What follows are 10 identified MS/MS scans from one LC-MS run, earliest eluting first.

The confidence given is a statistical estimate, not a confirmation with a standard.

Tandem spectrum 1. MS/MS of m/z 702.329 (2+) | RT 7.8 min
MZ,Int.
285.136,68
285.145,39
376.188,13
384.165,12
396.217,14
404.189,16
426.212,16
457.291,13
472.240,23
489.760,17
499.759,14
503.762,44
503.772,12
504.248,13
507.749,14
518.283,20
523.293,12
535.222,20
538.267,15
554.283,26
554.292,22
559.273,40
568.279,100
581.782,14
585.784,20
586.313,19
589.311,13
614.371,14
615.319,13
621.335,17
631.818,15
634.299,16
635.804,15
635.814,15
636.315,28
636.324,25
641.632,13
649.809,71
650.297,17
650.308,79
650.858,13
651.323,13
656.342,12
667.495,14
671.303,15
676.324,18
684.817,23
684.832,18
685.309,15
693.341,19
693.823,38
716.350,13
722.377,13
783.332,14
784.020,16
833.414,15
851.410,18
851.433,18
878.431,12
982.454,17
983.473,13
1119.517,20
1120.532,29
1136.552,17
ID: HFHAKFTHEYS, 99%
Molecular formula: C66H86N18O17
Share of listed intensity explained: 42%
Protein's organism: Mus musculus
Stretches of unproven order: H1-F2, A4-K5, F6-T7
Assignments: 568.279 (b9^2) | 650.308 (b10^2 M+1) | 649.809 (b10^2) | 285.136 (b2) | 503.762 (b8^2) | 559.273 (b9-18^2) | 693.823 (prec-17^2) | 535.222 (y4) | 1119.517 (y9) | 851.433 (b7-18) | 621.335 (b5) | 982.454 (y8) | 426.212 (b7-18^2) | 404.189 (b3-18) | 783.332 (y6) | 376.188 (b6-17^2)

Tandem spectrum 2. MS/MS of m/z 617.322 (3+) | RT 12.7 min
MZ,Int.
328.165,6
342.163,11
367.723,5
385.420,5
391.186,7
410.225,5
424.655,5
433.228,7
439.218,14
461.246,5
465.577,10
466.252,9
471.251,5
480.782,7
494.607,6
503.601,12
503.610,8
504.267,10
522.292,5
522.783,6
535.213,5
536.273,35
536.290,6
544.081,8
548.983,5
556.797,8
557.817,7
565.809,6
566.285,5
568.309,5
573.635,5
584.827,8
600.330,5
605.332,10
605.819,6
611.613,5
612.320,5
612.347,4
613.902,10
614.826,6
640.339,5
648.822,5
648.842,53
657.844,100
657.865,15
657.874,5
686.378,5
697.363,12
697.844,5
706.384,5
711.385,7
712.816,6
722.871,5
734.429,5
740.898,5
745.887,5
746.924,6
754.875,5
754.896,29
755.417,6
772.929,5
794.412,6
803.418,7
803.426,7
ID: AYRTPKSPAASPSPPPPE, 90%
Molecular formula: C83H128N22O26
Share of listed intensity explained: 51%
Protein's organism: Mus musculus
Stretches of unproven order: A1-A10, P12-S13, P17-E18
Assignments: 657.844 (b13^2) | 648.842 (b13-18^2) | 536.273 (y5) | 754.896 (b15^2) | 439.218 (y4) | 697.363 (b14-18^2) | 342.163 (y3) | 605.332 (b12-18^2) | 556.797 (b11-18^2) | 803.426 (b16^2) | 605.819 (b12-17^2) | 565.809 (b11^2) | 794.412 (b16-18^2) | 697.844 (b14-17^2) | 706.384 (b14^2) | 745.887 (b15-18^2) | 522.292 (b10^2)

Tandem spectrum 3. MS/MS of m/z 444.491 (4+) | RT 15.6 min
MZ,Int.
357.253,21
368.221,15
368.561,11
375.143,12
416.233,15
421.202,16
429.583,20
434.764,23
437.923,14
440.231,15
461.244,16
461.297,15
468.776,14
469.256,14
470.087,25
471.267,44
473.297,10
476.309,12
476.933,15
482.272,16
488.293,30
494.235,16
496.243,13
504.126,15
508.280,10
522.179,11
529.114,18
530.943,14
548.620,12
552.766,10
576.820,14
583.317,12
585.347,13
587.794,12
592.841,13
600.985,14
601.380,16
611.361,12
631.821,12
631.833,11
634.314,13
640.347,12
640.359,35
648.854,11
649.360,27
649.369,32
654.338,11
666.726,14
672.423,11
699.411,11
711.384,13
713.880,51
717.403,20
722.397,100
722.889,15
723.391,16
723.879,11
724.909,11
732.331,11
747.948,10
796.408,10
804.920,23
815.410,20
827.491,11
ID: PAYFQRPENALKRAN, 90%
Molecular formula: C79H123N25O22
Share of listed intensity explained: 27%
Protein's organism: Mus musculus
Stretches of unproven order: P1-Y3, Q5-N9, K12-N15
Assignments: 722.397 (y12^2) | 713.880 (y12-17^2) | 471.267 (y4-17) | 488.293 (y4) | 601.380 (y5) | 440.231 (prec-17^4) | 587.794 (b10^2) | 640.347 (y11-17^2) | 672.423 (y6) | 648.854 (y11^2)

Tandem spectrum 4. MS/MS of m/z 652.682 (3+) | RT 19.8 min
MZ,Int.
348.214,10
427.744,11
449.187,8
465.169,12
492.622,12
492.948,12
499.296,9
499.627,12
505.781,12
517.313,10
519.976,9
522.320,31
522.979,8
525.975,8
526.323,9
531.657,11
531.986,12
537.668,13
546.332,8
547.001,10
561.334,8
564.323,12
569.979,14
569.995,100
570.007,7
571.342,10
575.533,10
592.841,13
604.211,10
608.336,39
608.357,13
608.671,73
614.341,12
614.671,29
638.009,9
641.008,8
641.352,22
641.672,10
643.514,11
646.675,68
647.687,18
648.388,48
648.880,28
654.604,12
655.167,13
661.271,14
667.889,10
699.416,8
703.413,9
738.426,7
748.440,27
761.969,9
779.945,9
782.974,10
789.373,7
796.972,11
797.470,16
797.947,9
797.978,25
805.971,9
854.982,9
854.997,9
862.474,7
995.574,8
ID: WGQIRRGVTIKPTVDDD, 90%
Molecular formula: C85H138N26O27
Share of listed intensity explained: 22%
Protein's organism: Mus musculus
Stretches of unproven order: W1-R5, R6-G7, V8-I10, P12-V14
Assignments: 646.675 (prec-18^3) | 648.388 (b11^2) | 797.978 (b14^2 M+2) | 641.352 (b5) | 797.470 (b14^2 M+1) | 661.271 (y6) | 796.972 (b14^2) | 427.744 (b7^2) | 738.426 (b13-18^2) | 789.373 (y7)

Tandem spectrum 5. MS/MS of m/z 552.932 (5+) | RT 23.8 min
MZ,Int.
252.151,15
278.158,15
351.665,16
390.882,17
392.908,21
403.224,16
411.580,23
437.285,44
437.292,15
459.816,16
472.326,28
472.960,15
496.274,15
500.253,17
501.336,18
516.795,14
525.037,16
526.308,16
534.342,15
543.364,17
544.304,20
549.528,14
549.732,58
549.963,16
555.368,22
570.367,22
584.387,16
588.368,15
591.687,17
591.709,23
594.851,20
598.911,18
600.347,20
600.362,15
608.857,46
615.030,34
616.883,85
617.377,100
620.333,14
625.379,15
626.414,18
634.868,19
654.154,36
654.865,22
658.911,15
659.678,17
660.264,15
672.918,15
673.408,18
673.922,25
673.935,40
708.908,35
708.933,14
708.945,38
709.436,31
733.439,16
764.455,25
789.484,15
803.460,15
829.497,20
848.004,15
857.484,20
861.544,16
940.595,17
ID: ILKRNLYSDLQALGSKVKAQKKKM, 90%
Molecular formula: C123H218N36O33S
Share of listed intensity explained: 25%
Protein's organism: Mus musculus
Stretches of unproven order: I1-S8, S15-V17, A19-Q20, K23-M24
Assignments: 616.883 (y11^2) | 608.857 (b10^2) | 708.945 (y13^2) | 764.455 (y14-17^2) | 829.497 (y15^2) | 600.347 (b10-17^2) | 673.408 (y12^2) | 591.687 (y16^3) | 861.544 (y7) | 733.439 (y6) | 588.368 (y10^2) | 472.960 (y13^3) | 278.158 (y2) | 534.342 (y4) | 549.528 (prec-17^5)

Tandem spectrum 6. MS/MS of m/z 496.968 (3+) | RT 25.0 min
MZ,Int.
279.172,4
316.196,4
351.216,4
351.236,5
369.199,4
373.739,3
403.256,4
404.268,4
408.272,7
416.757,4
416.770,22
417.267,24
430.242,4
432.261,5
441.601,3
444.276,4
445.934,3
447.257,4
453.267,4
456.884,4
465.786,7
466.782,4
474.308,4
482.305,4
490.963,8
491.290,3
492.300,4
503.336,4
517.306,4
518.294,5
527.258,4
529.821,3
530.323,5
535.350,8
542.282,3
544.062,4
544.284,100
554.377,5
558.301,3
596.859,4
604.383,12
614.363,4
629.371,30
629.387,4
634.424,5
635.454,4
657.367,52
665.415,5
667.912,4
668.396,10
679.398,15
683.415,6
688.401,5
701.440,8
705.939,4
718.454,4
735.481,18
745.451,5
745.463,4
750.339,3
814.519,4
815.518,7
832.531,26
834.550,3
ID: SRVSNLPTVKKFL, 99%
Molecular formula: C68H117N19O18
Share of listed intensity explained: 62%
Protein's organism: Mus musculus
Stretches of unproven order: R2-S4
Assignments: 544.284 (b5) | 657.367 (b6) | 629.371 (a6) | 832.531 (y7) | 416.770 (y7^2) | 735.481 (y6) | 679.398 (b12^2) | 701.440 (y12^2) | 535.350 (y4) | 490.963 (prec-18^3) | 815.518 (y7-17) | 634.424 (y5) | 530.323 (y9^2) | 814.519 (y7-18) | 596.859 (b11-18^2) | 279.172 (y2) | 430.242 (b4) | 527.258 (b5-17) | 503.336 (int VKKF) | 369.199 (b7-17^2) | 718.454 (y6-17) | 404.268 (int KKF) | 491.290 (prec-17^3)

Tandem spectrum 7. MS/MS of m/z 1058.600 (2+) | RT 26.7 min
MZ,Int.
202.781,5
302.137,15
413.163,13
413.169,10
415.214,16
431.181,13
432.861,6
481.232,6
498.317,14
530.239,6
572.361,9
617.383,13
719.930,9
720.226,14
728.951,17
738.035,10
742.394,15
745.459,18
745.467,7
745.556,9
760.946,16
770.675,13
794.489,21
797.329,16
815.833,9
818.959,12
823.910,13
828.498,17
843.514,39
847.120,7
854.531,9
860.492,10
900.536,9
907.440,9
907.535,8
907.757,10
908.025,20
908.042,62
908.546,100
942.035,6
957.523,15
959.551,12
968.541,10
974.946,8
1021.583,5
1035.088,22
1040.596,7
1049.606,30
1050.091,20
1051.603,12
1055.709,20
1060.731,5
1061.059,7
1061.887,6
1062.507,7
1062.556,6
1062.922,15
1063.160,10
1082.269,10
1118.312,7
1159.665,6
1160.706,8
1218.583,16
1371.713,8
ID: VPALVHKDTVVKSVIVEPEG, 90%
Molecular formula: C96H162N24O29
Share of listed intensity explained: 44%
Protein's organism: Mus musculus
Stretches of unproven order: V1-V5, T9-V11, K12-S13, V14-I15, P18-G20
Assignments: 908.546 (b17^2 M+1) | 908.042 (b17^2) | 843.514 (b16^2) | 1049.606 (prec-18^2) | 1050.091 (prec-17^2) | 415.214 (int DTVV) | 302.137 (y3) | 957.523 (y9) | 742.394 (y7) | 617.383 (b6) | 431.181 (y4) | 818.959 (y15^2) | 413.169 (y4-18) | 860.492 (b8) | 1371.713 (y13) | 745.467 (b7) | 530.239 (y5) | 1159.665 (b11)

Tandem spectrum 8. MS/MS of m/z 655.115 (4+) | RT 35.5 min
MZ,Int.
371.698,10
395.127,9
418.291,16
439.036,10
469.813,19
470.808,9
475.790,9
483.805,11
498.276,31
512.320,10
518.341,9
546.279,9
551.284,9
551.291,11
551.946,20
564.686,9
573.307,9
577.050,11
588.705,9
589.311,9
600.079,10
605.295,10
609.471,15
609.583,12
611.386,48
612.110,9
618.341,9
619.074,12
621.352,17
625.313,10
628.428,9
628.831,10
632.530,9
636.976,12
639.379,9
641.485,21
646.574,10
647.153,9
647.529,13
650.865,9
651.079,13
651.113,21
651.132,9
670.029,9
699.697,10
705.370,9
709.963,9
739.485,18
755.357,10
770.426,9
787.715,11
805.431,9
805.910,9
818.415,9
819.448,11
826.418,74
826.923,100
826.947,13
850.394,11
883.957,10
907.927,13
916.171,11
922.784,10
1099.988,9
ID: (+42.01)-SRLIVKNLPNGMKEERFRQLF, 90%
Molecular formula: C117H193N35O31S
Share of listed intensity explained: 37%
Protein's organism: Mus musculus
Stretches of unproven order: S1-I4, N7-L8, P9-E14, E15-F21
Assignments: 826.923 (y13^2 M+1) | 826.418 (y13^2) | 611.386 (b5) | 498.276 (y7^2) | 651.113 (prec-17^4 M+1) | 739.485 (b6) | 483.805 (b8^2) | 512.320 (b4) | 618.341 (y9-17^2) | 650.865 (prec-17^4) | 551.284 (y13^3)

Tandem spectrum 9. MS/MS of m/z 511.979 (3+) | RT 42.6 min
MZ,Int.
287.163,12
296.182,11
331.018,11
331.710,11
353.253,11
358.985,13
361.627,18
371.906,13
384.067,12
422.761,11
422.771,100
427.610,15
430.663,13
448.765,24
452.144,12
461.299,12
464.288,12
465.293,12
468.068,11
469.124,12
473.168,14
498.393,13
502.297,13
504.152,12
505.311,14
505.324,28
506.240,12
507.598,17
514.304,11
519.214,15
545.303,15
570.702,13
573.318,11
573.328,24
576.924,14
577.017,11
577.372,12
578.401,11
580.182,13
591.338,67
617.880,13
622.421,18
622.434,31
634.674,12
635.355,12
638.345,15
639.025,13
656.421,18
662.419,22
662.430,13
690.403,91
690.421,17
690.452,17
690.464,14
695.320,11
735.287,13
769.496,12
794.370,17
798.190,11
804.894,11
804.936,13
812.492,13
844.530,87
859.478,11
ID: RHLPSVPGLLKLFG, 90%
Molecular formula: C73H120N20O16
Share of listed intensity explained: 40%
Protein's organism: Mus musculus
Stretches of unproven order: R1-S5, P7-G8, K11-L12, F13-G14
Assignments: 422.771 (y8^2) | 690.403 (b6) | 844.530 (y8) | 591.338 (b5) | 622.434 (int PGLLKL) | 573.328 (b5-18) | 656.421 (b12^2) | 690.452 (y6) | 287.163 (b5-18^2) | 577.372 (y5) | 464.288 (y4)

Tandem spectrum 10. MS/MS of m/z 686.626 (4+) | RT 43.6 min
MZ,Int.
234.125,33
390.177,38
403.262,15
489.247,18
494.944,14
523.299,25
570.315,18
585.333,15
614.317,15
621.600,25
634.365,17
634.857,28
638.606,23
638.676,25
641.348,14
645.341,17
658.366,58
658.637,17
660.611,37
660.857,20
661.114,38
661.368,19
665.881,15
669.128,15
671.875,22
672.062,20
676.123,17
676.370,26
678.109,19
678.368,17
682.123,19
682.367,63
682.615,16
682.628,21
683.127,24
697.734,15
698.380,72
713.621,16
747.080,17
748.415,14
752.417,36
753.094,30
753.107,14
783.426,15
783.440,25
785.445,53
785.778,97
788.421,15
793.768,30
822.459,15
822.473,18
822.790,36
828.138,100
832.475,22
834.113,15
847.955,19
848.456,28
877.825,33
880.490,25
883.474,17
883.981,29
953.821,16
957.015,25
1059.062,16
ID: NFQVTKLFAEAVQKSRTVDSKSLF, 90%
Molecular formula: C124H199N33O37
Share of listed intensity explained: 46%
Protein's organism: Mus musculus
Stretches of unproven order: N1-F2, T5-L7, A11-V12, S15-S22, L23-F24
Assignments: 828.138 (y22^3) | 785.778 (y21^3 M+1) | 698.380 (y12^2) | 682.367 (prec-17^4) | 785.445 (y21^3) | 390.177 (b3) | 822.790 (b22^3 M+1) | 752.417 (y20^3) | 234.125 (a2) | 883.981 (y16^2 M+1) | 848.456 (y15^2 M+1) | 957.015 (y17^2) | 783.440 (y14^2) | 682.123 (prec-18^4) | 847.955 (y15^2) | 489.247 (b4) | 570.315 (y10^2) | 883.474 (y16^2) | 634.365 (y11^2) | 682.615 (prec-17^4 M+1) | 822.459 (b22^3)

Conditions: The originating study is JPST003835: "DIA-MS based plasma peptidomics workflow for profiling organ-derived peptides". Species: Mus musculus. The sample: material: liver; extract: endogenous peptide extract. These peptides were analyzed without prior protease digestion. Instrument for these spectra: timsTOF HT.